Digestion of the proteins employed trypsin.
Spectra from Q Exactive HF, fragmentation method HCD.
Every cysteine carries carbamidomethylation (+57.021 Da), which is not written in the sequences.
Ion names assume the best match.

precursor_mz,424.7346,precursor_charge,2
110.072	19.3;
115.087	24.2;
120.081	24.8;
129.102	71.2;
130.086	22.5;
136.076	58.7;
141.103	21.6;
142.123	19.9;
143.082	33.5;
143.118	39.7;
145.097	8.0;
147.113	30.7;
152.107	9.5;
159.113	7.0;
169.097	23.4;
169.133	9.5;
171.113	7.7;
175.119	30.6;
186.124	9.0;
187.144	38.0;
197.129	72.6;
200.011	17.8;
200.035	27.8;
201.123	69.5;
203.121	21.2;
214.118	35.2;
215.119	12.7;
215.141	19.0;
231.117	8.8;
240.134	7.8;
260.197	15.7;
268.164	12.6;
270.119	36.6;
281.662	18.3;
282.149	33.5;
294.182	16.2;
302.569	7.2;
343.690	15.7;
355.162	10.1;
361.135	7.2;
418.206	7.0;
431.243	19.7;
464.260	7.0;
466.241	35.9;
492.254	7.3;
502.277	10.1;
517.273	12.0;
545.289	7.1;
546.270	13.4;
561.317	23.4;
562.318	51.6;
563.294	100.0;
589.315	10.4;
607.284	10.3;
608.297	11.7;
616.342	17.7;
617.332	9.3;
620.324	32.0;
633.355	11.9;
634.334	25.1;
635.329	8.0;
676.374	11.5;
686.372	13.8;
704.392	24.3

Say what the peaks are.
y2 270.119 | y4 466.241 | y5 563.294 | y5++ 282.149 | y6 634.334 | b2 215.141 | y5-NH3 546.270 | b2-H2O 197.129 | b3-H2O 268.164 | a2 187.144 | int PPV 294.182 | int PPVH 431.243 | imm(H) 110.072

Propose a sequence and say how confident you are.
LTAPPVHN
Match confidence: probable

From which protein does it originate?
GDP-Man:Man(3)GlcNAc(2)-PP-Dol alpha-1,2-mannosyltransferase (GEV33_013548, A0A8J6L7W3), residues 2196 to 2203.

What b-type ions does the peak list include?
b2.

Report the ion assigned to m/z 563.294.
The ion at m/z 563.294 is y5, corresponding to the last 5 residues (PPVHN), charge 1+.

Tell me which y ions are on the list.
y2, y4, y5 and y6.